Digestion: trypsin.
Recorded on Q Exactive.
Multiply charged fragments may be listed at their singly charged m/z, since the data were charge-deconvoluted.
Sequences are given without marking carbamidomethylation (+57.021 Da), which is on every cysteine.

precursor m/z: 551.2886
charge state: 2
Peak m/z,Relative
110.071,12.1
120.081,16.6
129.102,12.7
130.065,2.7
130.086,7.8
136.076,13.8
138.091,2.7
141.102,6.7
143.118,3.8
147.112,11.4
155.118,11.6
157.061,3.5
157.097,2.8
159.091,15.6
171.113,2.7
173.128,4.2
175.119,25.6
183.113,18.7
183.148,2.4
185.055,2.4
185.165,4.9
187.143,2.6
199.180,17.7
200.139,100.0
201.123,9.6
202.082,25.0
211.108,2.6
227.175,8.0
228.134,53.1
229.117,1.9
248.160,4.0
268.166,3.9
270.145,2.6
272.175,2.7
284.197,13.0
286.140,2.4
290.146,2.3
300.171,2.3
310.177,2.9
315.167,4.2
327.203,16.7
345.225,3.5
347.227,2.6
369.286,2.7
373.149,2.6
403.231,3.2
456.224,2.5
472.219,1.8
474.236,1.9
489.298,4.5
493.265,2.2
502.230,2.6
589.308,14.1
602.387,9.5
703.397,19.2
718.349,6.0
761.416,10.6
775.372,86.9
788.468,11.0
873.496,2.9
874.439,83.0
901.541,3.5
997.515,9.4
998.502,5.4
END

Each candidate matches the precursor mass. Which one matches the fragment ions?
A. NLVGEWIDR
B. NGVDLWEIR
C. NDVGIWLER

A; NLVGEWIDR. b and y ion matches: 9 for A, 1 for B and 1 for C.

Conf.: very high
Annotation:
mz,ion
175.12,y1
290.15,y2
403.23,y3
589.31,y4
718.35,y5
775.37,y6
874.44,y7
228.13,b2
327.20,b3
211.11,b2-NH3
310.18,b3-NH3
200.14,a2
129.10,internal-VG-CO
157.10,internal-VG
201.12,internal-ID-CO
229.12,internal-ID
272.18,internal-WI-CO
286.14,internal-VGE
300.17,internal-WI
373.15,internal-GEW
472.22,internal-VGEW
159.09,W immonium